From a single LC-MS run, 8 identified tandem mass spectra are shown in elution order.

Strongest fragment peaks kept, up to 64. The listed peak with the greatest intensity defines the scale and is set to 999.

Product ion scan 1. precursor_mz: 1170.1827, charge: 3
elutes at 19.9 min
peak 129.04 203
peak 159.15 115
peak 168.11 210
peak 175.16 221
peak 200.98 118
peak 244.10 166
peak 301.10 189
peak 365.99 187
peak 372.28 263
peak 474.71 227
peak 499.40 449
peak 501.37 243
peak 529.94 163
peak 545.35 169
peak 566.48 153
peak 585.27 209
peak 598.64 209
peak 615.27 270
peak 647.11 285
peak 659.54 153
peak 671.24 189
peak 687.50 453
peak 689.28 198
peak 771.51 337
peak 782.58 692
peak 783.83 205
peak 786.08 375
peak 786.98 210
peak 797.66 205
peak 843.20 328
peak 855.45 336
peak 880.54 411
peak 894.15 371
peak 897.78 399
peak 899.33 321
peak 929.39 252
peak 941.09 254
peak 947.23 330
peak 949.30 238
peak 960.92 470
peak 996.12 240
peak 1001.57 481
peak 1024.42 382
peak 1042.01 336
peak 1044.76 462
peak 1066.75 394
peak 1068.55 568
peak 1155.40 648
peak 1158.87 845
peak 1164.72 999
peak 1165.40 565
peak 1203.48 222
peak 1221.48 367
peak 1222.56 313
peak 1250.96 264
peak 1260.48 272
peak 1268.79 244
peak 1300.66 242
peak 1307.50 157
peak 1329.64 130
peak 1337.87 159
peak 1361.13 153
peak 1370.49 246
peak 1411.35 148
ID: EGETQSGTFEHESQSDFQNSQSPVQEQDKPK
Match probability: 90%
Formula: C145H218N42O60 | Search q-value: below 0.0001 | Stretches of unproven order: E1-Q5, S6-G7, T8-H11, E12-D16, Q18-N19, S20-Q21, P23-E26, Q27-D28, P30-K31
Fragment matches: 129.04 -> y1-H2O+, 159.15 -> a2+, 244.10 -> y2+, 372.28 -> y3+, 545.35 -> b5+, 615.27 -> y5+, 671.24 -> b7-H2O+, 689.28 -> b7+, 880.54 -> y15++, 941.09 -> y24+++, 949.30 -> b17++, 1068.55 -> y9+, 1155.40 -> y10+, 1203.48 -> b11+, 1221.48 -> b22++, 1260.48 -> b23-H2O++, 1370.49 -> y12+

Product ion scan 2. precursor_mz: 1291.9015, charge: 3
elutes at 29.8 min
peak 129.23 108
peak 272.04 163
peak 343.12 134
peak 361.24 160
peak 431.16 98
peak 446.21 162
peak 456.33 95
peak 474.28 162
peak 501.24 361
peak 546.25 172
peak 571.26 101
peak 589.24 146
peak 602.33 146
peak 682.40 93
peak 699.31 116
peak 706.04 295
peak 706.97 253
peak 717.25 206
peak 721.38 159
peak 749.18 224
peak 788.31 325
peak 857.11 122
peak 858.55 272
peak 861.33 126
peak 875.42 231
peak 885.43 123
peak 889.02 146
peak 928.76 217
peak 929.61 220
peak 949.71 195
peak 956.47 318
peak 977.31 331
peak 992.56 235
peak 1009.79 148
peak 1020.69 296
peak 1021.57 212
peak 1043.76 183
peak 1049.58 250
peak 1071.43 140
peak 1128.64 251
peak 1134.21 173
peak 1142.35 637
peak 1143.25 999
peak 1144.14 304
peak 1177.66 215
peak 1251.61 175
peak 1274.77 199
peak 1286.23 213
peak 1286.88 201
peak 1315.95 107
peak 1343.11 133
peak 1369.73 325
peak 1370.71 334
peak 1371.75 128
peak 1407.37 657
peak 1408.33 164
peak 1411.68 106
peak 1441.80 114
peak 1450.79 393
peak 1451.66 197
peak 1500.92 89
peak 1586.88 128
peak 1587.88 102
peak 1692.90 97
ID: ASSDLDQASVSPSEEDSESPSESEKTSDQDFTPEKK
Match probability: 90%
Formula: C157H245N41O73 | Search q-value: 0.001 | Stretches of unproven order: A1-D4, P12-D16, S17-E18, S21-D28, Q29-D30, P33-K36
Fragment matches: 343.12 -> b4-H2O+, 361.24 -> b4+, 446.21 -> a5+, 474.28 -> b5+, 501.24 -> y4+, 571.26 -> b6-H2O+, 589.24 -> b6+, 602.33 -> y5+, 699.31 -> b7-H2O+, 717.25 -> b7+, 749.18 -> y6+, 788.31 -> b8+, 875.42 -> b9+, 956.47 -> b10-H2O+, 977.31 -> y17++, 992.56 -> y8+, 1009.79 -> b20++, 1020.69 -> y18++, 1128.64 -> y20++, 1134.21 -> y31+++, 1286.23 -> p-H2O+++, 1407.37 -> y25++, 1441.80 -> b28++ or y26-H2O++, 1450.79 -> y26++

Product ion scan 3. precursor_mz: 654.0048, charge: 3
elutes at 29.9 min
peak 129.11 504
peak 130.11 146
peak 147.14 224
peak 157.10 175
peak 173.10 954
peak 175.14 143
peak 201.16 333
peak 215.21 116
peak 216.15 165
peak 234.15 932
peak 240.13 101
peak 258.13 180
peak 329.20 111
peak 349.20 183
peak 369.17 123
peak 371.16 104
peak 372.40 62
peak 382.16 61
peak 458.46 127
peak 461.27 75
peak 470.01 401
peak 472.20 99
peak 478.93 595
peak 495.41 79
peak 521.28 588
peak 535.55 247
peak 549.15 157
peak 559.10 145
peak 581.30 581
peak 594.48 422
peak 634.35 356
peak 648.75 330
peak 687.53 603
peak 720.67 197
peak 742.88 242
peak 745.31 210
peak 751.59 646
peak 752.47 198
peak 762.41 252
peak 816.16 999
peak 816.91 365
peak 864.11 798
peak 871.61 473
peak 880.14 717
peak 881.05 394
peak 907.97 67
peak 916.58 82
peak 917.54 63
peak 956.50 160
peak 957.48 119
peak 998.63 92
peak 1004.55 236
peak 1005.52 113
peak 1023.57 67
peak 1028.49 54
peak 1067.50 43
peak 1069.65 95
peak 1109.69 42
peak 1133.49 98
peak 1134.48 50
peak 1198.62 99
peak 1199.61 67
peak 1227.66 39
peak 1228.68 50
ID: TVDRLNKELEQIGDDSK
Match probability: 99%
Formula: C81H138N24O32 | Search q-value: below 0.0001 | Stretches of unproven order: T1-V2, L5-K7, G13-D14
Fragment matches: 129.11 -> y1-H2O+, 147.14 -> y1+, 173.10 -> a2+, 175.14 -> y3++, 201.16 -> b2+, 216.15 -> y2-H2O+, 234.15 -> y2+, 349.20 -> y3+, 470.01 -> b8-H2O++, 472.20 -> b4+, 478.93 -> b8++, 521.28 -> y5+, 535.55 -> b9++, 549.15 -> y14+++, 634.35 -> y6+, 720.67 -> b12++, 745.31 -> y13++ or y7-NH3+, 762.41 -> y7+, 864.11 -> b15++, 956.50 -> b8+, 957.48 -> b8+ isotope, 1004.55 -> y9+, 1005.52 -> y9+ isotope, 1069.65 -> b9+, 1133.49 -> y10+, 1134.48 -> y10+ isotope, 1198.62 -> b10+, 1199.61 -> b10+ isotope

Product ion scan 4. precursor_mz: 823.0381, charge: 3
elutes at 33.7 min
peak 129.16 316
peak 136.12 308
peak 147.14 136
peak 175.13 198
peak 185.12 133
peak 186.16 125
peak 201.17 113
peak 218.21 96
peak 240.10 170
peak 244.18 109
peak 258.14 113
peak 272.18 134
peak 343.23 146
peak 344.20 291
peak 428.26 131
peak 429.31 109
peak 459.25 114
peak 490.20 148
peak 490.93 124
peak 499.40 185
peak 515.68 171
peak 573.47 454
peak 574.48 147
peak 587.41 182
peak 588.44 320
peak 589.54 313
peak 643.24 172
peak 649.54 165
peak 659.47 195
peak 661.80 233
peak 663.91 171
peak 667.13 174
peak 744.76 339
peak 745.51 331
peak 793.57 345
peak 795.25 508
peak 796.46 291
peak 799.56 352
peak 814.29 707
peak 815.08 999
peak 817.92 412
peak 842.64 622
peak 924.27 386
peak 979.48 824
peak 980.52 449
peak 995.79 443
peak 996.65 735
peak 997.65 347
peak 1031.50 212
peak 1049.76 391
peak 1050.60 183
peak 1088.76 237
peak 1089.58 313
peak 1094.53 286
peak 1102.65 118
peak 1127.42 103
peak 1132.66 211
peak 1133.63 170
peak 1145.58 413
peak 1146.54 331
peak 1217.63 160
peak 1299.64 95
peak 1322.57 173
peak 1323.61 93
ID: ATSRKDEELDPMDPSSYSDAPR
Match probability: 99%
Formula: C101H159N29O41S | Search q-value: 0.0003 | Stretches of unproven order: T2-D6, P11-M12, Y17-D19
Fragment matches: 136.12 -> Y immonium, 175.13 -> y1+, 272.18 -> y2+, 343.23 -> y3+, 459.25 -> b8++, 490.20 -> y9++, 515.68 -> b9++, 573.47 -> b10++, 587.41 -> b16+++, 659.47 -> b6+, 661.80 -> y12++, 744.76 -> b13++, 793.57 -> b14++, 795.25 -> y7+, 799.56 -> y21+++, 979.48 -> y9+, 980.52 -> y9+ isotope, 996.65 -> b18-H2O++, 1089.58 -> b20-H2O++, 1094.53 -> y10+, 1127.42 -> b10-H2O+, 1145.58 -> b10+, 1146.54 -> b10+ isotope, 1322.57 -> y12+, 1323.61 -> y12+ isotope

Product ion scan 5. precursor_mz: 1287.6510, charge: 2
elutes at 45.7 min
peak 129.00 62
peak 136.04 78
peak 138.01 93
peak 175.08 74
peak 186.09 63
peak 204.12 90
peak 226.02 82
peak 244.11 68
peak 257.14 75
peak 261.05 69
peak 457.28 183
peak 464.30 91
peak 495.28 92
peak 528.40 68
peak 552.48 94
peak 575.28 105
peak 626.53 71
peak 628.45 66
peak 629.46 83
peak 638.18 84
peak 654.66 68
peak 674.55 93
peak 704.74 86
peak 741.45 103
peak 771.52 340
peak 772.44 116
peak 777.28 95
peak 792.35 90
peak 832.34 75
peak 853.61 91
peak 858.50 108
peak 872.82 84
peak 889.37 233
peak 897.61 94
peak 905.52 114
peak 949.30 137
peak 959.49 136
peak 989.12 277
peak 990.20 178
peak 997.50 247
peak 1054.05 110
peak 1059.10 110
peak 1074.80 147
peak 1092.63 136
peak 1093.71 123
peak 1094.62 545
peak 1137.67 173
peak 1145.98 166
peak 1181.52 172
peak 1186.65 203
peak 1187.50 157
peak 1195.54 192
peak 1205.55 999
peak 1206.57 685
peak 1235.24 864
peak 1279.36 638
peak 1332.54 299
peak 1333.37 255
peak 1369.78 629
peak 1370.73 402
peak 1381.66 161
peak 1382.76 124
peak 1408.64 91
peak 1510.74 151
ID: HSRNPSLLGQDPSPETSPPICTLK
Match probability: 90%
Formula: C110H180N32O37S | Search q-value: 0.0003 | Stretches of unproven order: H1-N4, P5-L7, G9-D11, P12-E15, P19-I20, C21-K24
Fragment matches: 129.00 -> y1-H2O+, 464.30 -> y4+, 495.28 -> b4+, 575.28 -> b5-NH3+, 674.55 -> y6+, 771.52 -> y7+, 772.44 -> y7+ isotope, 792.35 -> b7+, 858.50 -> y8+, 905.52 -> b8+, 959.49 -> y9+, 1205.55 -> b11+, 1206.57 -> b11+ isotope, 1369.78 -> y13+, 1370.73 -> y13+ isotope

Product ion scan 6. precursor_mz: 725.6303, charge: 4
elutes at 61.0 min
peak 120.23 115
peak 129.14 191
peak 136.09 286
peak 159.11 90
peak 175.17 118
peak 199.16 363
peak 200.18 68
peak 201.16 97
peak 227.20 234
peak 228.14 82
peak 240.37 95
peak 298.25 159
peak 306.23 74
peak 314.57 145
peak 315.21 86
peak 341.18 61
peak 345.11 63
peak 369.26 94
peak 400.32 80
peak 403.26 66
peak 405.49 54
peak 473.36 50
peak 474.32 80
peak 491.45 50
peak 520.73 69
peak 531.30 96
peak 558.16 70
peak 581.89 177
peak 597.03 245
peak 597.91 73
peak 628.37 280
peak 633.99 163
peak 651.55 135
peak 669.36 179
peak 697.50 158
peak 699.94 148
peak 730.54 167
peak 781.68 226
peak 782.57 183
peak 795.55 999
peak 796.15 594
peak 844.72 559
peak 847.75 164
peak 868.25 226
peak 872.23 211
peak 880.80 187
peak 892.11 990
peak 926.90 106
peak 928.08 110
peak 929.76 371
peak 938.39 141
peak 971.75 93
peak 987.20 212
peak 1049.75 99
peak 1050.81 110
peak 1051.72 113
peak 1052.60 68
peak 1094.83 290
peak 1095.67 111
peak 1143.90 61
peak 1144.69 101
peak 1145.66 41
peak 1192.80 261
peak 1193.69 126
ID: LLAAFPVSKDDAPERLYVDSTHELGR
Match probability: 99%
Formula: C129H203N35O41 | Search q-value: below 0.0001 | Stretches of unproven order: V7-K9, P13-T21, L24-G25
Fragment matches: 120.23 -> F immonium, 136.09 -> Y immonium, 175.17 -> y1+, 199.16 -> a2+, 227.20 -> b2+, 298.25 -> b3+, 306.23 -> y5++, 341.18 -> a4+, 345.11 -> y3+, 369.26 -> b4+, 400.32 -> y7++ or b8++, 474.32 -> y4+, 558.16 -> y14+++, 581.89 -> y15+++, 795.55 -> y21+++, 844.72 -> y22+++, 868.25 -> y23+++, 872.23 -> y15++, 892.11 -> y24+++, 929.76 -> y16++ or y25+++, 987.20 -> y17++, 1094.83 -> y19++ or b20++, 1143.90 -> y20++, 1192.80 -> y21++

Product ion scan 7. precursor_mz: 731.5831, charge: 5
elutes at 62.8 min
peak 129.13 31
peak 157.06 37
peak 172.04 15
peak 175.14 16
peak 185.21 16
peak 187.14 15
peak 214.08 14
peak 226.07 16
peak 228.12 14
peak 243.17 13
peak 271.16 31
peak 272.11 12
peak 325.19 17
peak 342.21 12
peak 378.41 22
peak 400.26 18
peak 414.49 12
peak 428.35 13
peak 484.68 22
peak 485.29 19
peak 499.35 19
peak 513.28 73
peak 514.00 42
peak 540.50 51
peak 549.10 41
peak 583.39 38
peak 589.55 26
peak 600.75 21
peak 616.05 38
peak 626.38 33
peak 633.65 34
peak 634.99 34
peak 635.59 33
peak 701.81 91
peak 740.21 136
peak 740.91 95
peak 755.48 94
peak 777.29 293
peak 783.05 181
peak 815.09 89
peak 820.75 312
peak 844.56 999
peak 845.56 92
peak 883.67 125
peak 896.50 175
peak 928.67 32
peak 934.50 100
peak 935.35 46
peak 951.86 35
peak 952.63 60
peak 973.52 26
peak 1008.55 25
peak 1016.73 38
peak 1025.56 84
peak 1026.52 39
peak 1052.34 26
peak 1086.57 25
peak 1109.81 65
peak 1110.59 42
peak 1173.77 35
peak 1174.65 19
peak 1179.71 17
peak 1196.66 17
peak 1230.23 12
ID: VGDKLLEVNGVALQDAEHHEAVEALRGAGAAVQMR
Match probability: 99%
Formula: C155H257N49O51S | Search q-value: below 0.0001 | Stretches of unproven order: V1-L5, A16-H18, E20-R35
Fragment matches: 129.13 -> a2+, 378.41 -> b7++, 513.28 -> b5+, 626.38 -> b6+, 701.81 -> y20+++, 740.21 -> y21+++, 755.48 -> b7+, 783.05 -> y22+++, 815.09 -> y16++, 820.75 -> y23+++, 844.56 -> y24+++, 883.67 -> y17++, 896.50 -> y26+++, 934.50 -> y27+++, 1008.55 -> b10-NH3+, 1025.56 -> b10+, 1026.52 -> b10+ isotope, 1052.34 -> y20++, 1109.81 -> y21++, 1173.77 -> y22++

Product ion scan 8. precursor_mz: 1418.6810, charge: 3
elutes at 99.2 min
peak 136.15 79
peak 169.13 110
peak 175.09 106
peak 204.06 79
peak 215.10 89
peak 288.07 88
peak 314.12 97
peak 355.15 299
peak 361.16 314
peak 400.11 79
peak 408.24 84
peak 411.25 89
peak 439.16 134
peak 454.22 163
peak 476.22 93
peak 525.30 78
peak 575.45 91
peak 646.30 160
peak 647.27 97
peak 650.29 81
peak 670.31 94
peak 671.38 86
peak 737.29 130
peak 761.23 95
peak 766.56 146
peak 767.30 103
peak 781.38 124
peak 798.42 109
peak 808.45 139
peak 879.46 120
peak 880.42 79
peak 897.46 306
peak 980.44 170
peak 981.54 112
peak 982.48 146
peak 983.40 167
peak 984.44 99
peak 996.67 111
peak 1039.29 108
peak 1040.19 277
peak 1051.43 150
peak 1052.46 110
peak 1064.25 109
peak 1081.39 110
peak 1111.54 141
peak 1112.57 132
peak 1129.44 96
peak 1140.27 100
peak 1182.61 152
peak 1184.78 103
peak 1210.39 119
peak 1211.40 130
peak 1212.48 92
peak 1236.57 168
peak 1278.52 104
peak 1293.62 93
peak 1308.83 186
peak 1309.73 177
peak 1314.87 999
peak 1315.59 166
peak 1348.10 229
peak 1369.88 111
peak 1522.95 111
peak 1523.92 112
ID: VDVPAADLSDQVPDTDSETRIILQGSPVVQM(ox)AEDAVDGER
Match probability: 90%
Formula: C177H289N49O70S | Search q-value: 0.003 | Stretches of unproven order: V1-D2, A5-L8, S9-Q11, P13-D16, S17-T19, R20-S26, P27-V29, Q30-E33, A35-V36, G38-E39
Fragment matches: 175.09 -> y1+, 215.10 -> b2+, 314.12 -> b3+, 361.16 -> y3+, 411.25 -> b4+, 454.22 -> a5+, 476.22 -> y4+, 525.30 -> a6+, 646.30 -> y6+, 650.29 -> b7-H2O+, 761.23 -> y7+, 766.56 -> y14++, 767.30 -> y21+++, 781.38 -> b8+, 983.40 -> b10+ or y27+++, 1111.54 -> b11+, 1182.61 -> a12+, 1236.57 -> y11+, 1308.83 -> y24++, 1522.95 -> y28++

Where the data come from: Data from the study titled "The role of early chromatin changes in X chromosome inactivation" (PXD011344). This one is from Mus musculus. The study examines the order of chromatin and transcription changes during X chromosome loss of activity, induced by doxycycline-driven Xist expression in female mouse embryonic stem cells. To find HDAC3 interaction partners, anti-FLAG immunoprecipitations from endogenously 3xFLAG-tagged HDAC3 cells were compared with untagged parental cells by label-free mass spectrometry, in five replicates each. Nuclear extracts, anti-FLAG M2 magnetic bead IP, on-bead trypsin/LysC digestion, C18 StageTip desalting; nano-LC on 50 cm C18 column, 100 min gradient, Orbitrap Fusion with HCD fragmentation and ion trap MS2; label-free quantification. The proteins underwent trypsin digestion. How were the spectra acquired? On Orbitrap Fusion, using HCD. The fragment scans are low resolution (about ±0.5 m/z).